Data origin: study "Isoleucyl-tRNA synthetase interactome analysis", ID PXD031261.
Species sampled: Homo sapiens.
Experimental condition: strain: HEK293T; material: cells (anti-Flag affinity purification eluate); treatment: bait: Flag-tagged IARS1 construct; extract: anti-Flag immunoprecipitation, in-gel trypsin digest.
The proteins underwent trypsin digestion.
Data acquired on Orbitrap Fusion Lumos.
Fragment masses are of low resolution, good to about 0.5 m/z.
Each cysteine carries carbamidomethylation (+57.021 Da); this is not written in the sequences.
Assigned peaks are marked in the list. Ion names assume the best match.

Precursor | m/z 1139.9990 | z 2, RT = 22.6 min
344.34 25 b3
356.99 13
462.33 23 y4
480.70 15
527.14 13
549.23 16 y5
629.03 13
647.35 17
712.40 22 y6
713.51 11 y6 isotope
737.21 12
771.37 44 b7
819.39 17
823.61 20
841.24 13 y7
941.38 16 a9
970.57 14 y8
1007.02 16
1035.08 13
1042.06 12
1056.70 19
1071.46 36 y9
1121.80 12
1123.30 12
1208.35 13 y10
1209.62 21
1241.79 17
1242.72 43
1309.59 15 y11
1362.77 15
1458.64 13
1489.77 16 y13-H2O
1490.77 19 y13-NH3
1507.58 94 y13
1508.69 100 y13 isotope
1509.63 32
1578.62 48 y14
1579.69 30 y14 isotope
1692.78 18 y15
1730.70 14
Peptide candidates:
1. DDIIENAPTTHTEEYSGEEK with an M+1 precursor (75%)
2. DDIIEN[Deamidated]APTTHTEEYSGEEK (5%)
3. something unlisted (20%)
Deamidation and a 13C precursor both add about 1 Da.